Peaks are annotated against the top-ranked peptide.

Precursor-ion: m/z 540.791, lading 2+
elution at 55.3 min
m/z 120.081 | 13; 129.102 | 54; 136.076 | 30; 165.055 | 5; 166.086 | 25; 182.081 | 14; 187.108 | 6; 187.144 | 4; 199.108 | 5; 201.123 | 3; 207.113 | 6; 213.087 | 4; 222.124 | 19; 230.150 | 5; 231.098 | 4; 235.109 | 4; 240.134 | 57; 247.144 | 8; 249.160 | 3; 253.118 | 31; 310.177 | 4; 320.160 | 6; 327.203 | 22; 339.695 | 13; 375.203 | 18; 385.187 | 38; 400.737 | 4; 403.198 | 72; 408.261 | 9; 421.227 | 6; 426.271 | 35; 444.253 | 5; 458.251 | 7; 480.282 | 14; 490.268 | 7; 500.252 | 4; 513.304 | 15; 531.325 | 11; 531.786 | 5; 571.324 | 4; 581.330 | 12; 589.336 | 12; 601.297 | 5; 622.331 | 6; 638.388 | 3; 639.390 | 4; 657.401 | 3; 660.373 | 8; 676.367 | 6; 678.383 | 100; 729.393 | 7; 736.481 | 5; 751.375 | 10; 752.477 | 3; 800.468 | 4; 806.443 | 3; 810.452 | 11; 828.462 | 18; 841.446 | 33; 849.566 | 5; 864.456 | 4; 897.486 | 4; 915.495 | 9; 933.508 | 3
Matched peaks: 166.086 (y(1) +F), 253.118 (y(2) +S), 480.282 (y(4) +KV), 581.330 (y(5) +T), 678.383 (y(6) +P), 339.695 (y(6)++), 841.446 (y(7) +Y), 421.227 (y(7)++), 240.134 (b(2) +[-17.0265]-QK), 403.198 (b(3) +Y), 500.252 (b(4) +P), 601.297 (b(5) +T), 729.393 (b(6) +K), 828.462 (b(7) +V), 915.495 (b(8) +S), 458.251 (b(8)++), 235.109 (y(2)-H2O), 660.373 (y(6)-H2O), 222.124 (b(2)-H2O), 385.187 (b(3)-H2O), 810.452 (b(7)-H2O), 897.486 (b(8)-H2O), 375.203 (a(3)), 800.468 (a(7)), 531.786 (parent-H2O++), 187.108 (internal VS), 199.108 (internal PT), 230.150 (internal TK), 327.203 (internal PTK), 426.271 (internal PTKV), 490.268 (internal KYPT), 513.304 (internal PTKVS), 120.081 (Imm-F), 136.076 (Imm-Y)
Putative IDs:
1. [-17.0265]-QKYPTKVSF [0.99]
Modified residues: cyclisation to pyroglutamate on the N-terminus
Formula: C52H77N11O14
Matched intensity: 75%
Species: Homo sapiens
Neutral mass: 1079.567 Da
Residues the ladder does not order: Q1-K2

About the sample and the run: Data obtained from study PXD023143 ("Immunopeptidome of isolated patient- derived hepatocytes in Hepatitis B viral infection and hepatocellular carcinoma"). Organism: Homo sapiens. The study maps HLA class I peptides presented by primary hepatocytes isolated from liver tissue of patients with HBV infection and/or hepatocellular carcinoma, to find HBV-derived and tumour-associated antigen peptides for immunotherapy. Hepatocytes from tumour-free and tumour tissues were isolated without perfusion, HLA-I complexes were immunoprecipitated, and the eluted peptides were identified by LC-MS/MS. The sample: extract: HLA-I bound peptides (immunoprecipitation). Keep in mind that nobody digested this sample with a protease before measuring it. For these measurements the instrument was Orbitrap Fusion Lumos and fragmentation was done by HCD.